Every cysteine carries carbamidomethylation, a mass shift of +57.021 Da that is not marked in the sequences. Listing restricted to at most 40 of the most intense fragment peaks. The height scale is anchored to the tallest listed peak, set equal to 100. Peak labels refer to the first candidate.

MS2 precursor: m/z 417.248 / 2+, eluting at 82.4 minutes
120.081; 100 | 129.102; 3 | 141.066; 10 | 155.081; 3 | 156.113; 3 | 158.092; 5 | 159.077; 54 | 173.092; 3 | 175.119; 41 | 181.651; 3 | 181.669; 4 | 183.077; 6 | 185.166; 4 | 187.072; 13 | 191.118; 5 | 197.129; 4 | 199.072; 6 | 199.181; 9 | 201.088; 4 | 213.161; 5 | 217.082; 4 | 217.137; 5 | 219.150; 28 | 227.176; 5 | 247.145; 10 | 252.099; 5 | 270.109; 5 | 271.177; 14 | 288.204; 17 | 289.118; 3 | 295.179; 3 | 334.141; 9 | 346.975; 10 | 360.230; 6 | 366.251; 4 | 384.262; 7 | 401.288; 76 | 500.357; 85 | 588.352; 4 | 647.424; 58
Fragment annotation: 120.081: Imm-F, 500.357: y4, 401.288: y3, 647.424: y5, 159.077: a2, 175.119: y1, 219.150: int(FV-CO), 288.204: y2, 271.177: y2-NH3, 187.072: b2, 247.145: int(FV), 199.181: int(LI-CO), 334.141: b3, 384.262: y3-NH3, 360.230: int(FVL), 227.176: int(LI), 158.092: y1-NH3, 213.161: int(VL), 185.166: int(VL-CO)
Call: DAFVLIR (99%)
Modified residues: none
Calculated mass: 832.4807 Da
Share of listed intensity explained: 85%
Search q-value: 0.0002
Protein: Conserved protein (Rv3169, O53319)

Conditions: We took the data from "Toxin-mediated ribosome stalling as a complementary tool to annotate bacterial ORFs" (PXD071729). Species of origin: Mycobacterium tuberculosis H37Rv. Enzymatic digestion was performed using trypsin. The instrument used was Orbitrap Eclipse.